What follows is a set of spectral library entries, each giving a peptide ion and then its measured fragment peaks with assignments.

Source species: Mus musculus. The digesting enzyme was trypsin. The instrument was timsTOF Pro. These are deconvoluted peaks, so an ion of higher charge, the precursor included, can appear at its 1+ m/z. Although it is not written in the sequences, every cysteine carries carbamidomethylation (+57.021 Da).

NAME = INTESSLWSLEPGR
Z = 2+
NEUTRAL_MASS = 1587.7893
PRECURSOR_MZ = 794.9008
# Mass	INTENSITY [%]	Annotation
239.112	7
275.208	8
295.110	8
302.138	8
329.191	37	y3
395.182	12
396.231	7
397.240	9
400.123	7
409.219	7
415.165	8
458.227	34	b4
475.259	7
538.236	9
548.303	7
561.221	8
571.321	35	y5
584.283	21
589.288	9
594.341	8
595.292	12
597.279	8
607.256	8
613.311	10
614.272	12	b6-H2O
658.353	91	y6
662.359	14
672.317	11
674.274	7
675.602	9
690.306	12
710.360	11
720.769	7
720.850	7
732.231	7
768.700	9
771.380	8
771.845	21
777.389	7
786.842	7
788.406	7
844.431	100	y7
846.451	13
860.454	7
888.371	9
901.471	7
913.443	9	b8-H2O
930.505	15
957.534	13	y8
971.479	11
993.513	18
1044.542	25	y9
1056.550	11
1096.565	8
1113.559	7	b10-H2O
1131.575	34	b10
1133.585	8
1202.845	7
1216.577	9
1260.635	10	b11
1361.683	11	y12
1571.813	11
1589.697	60
2139.961	7
Confidence in the match: 99%

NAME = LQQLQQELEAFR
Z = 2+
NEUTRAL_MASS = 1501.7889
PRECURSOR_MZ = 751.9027
# Mass	INTENSITY [%]	Annotation
225.118	1
341.214	1
352.106	2
353.183	3	b3-NH3
370.204	5	b3
393.223	3	y3
398.197	1
448.248	1
485.216	1
502.248	1	y8-NH3^2+
522.260	3	y4
550.268	1
575.265	3
610.282	2
611.342	2	b5
622.323	5	y10-H2O^2+
622.838	1
635.348	4	y5
638.318	1
653.313	2
657.794	1
700.855	1
729.339	1
735.341	1
740.400	1
744.358	2
764.383	3	y6
765.393	5
773.332	1
791.339	3
874.438	1	y7-H2O
892.451	11	y7
938.412	2
939.469	1
1003.494	4	y8-NH3
1020.510	15	y8
1053.431	9
1133.596	10	y9
1166.526	2
1244.621	1	y10-NH3
1261.651	13	y10
1280.561	3
1315.599	1
1371.693	3	y11-H2O
1389.702	1	y11
1467.768	2
1475.681	4
1485.773	1
1488.682	2
1502.703	3
1502.855	5
1505.698	100
Confidence in the match: 99%

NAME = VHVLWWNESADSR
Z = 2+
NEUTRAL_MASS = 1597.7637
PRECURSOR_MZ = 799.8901
# Mass	INTENSITY [%]	Annotation
220.105	4
237.132	13	b2
262.150	7	y2
336.201	34	b3
421.286	4
449.286	22	b4
454.231	3
473.210	3
500.276	3
515.216	3
532.287	5
535.241	9	y5
545.222	3
547.219	3
564.278	3
576.244	5
590.302	6
591.369	4
597.303	3
607.370	12	a5
635.370	15	b5
664.289	3	y6
665.293	9
667.809	4
669.388	3
689.363	4
694.378	5
701.338	3
727.348	3
728.336	4
754.840	3
778.331	29	y7
782.380	3
791.880	3
822.449	5
861.357	3
931.451	3
931.966	5
934.492	7
943.504	4
964.413	69	y8
1032.537	3
1036.526	3
1089.573	3
1132.479	4	y9-H2O
1136.555	3
1150.496	25	y9
1177.612	3
1246.545	3	y10-NH3
1263.576	46	y10
1336.329	3
1345.633	4	y11-NH3
1362.648	15	y11
1364.639	3
1385.718	13
1417.713	4
1483.690	7
1492.720	5
1499.709	28	y12
1519.825	5
1596.783	5
1598.771	100	precursor
1600.630	4
1859.947	4
Confidence in the match: 99%

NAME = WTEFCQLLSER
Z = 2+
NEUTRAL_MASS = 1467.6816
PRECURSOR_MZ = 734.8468
# Mass	INTENSITY [%]	Annotation
360.190	12
373.137	12
387.132	12
425.704	15
429.702	14
437.194	16
461.731	13
504.277	13	y4
520.196	18
529.215	13
530.259	19
538.223	15
540.577	11
541.267	13
543.315	14
561.302	30
570.186	23
606.249	23
612.262	13
616.399	17
617.368	17	y5
619.327	12
621.325	16
634.219	24
672.334	38
688.369	11
689.353	68
690.816	12
703.860	13
709.859	13
726.369	15
745.424	22	y6
746.416	20
752.291	23
762.280	13
763.285	27
780.232	13
833.318	19
833.362	17
835.313	38	b6-NH3
851.326	16
852.322	26	b6
852.423	33
855.421	11
866.508	33
905.448	62	y7
949.393	12
949.444	23
966.467	100
1008.196	14
1013.565	25
1037.506	36
1053.490	21
1057.543	12
1092.504	18
1108.536	19
1109.518	18
1127.607	14
1181.569	22	y9
1221.556	13
1239.578	16
1282.607	12	y10
1356.651	25
1876.989	15
Confidence in the match: 99%